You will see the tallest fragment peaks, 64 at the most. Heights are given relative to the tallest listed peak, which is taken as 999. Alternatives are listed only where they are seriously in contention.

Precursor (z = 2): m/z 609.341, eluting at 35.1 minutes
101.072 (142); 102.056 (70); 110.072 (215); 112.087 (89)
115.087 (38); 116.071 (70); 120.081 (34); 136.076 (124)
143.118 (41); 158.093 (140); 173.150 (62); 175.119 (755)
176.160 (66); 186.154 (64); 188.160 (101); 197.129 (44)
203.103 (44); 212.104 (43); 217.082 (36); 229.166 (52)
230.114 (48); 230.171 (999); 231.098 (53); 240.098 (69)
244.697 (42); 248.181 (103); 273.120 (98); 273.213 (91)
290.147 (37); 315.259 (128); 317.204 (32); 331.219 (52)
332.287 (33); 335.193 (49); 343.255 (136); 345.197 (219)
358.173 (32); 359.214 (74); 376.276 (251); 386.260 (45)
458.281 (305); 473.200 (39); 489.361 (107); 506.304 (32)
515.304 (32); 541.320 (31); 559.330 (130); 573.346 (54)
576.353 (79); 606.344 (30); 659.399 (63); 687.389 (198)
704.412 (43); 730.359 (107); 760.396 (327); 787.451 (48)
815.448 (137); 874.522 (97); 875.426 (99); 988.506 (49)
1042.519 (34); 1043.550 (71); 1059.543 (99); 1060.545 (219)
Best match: [TMT6plex]-IDTQQLDR
Confidence: 99%
Close rivals: none close
Modified residues: a TMT 6/10/11-plex tag on the N-terminus; Intensity explained: 55%
Fragment matches: y1 +R = 175.119, y2 +D = 290.147, y6 = 760.396, y7 +D = 875.426, b1 +[TMT6plex]-I = 343.255, b2 +D = 458.281, b3 +T = 559.330, b4 +Q = 687.389, b5 +Q = 815.448, b7 +LD = 1043.550, y1-NH3 = 158.093, y2-NH3 = 273.120, b3-H2O = 541.320, a1 = 315.259, a4 = 659.399, a5 = 787.451, int TQQ = 358.173, int DTQQ = 473.200, Q immonium = 101.072, R-NH3 immonium = 112.087, whole tag = 230.171

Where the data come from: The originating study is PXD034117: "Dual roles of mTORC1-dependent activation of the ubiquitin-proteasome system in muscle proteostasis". The sample is from Mus musculus. Conditions of this sample: material: skeletal muscle. Proteins were cut into peptides with trypsin. Acquired on Q Exactive HF.